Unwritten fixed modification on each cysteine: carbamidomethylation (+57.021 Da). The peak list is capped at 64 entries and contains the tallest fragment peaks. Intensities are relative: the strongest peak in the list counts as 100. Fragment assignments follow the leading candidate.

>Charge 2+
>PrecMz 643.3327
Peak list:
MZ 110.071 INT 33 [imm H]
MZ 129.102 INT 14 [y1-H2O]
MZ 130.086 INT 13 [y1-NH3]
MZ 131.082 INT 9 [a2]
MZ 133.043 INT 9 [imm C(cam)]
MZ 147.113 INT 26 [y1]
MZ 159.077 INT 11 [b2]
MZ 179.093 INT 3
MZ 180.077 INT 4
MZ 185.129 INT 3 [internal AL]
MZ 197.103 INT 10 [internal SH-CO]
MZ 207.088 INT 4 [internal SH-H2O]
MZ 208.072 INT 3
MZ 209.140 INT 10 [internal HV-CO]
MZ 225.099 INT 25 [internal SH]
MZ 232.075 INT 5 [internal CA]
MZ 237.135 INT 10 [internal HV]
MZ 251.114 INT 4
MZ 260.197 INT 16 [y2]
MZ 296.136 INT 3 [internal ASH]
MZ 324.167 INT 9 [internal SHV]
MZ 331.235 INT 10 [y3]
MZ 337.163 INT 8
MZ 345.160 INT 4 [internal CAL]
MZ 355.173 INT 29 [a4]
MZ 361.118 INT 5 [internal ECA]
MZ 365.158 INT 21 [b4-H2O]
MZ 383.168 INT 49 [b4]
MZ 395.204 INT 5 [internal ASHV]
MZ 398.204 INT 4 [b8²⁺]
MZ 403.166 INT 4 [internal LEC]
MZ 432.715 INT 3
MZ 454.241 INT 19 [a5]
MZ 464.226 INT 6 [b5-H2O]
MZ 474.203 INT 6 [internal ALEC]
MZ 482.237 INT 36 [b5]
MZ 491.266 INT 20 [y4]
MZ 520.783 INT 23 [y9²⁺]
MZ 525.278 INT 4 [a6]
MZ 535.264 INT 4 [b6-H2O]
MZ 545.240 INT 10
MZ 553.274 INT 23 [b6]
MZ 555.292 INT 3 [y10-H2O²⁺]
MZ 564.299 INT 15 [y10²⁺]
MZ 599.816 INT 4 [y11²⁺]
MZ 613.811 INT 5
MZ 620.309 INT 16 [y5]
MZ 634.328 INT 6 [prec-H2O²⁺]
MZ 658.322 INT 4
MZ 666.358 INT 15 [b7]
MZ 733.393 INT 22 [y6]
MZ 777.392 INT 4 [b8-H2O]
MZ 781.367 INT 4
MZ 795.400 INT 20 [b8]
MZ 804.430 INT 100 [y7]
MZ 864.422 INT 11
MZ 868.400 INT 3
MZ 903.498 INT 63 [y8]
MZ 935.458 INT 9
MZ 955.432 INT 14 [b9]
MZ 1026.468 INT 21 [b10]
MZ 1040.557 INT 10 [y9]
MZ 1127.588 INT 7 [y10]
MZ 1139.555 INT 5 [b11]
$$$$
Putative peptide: SASHVALECALK (99%)
Formula: C54H92N16O18S | Calculated mass: 1284.6496 Da | Mass error: +1.0 ppm | Explained intensity: 92% | Neutral mass: 1284.651 Da | Residues whose order the peaks leave open: none

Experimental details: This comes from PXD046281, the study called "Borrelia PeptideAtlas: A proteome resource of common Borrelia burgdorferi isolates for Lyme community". The specimen is from Borreliella burgdorferi. Recorded for this sample: run type: fraction series; strain: B31-5A4; extract: total proteome, high pH reversed-phase fractionation; fraction: fraction 1.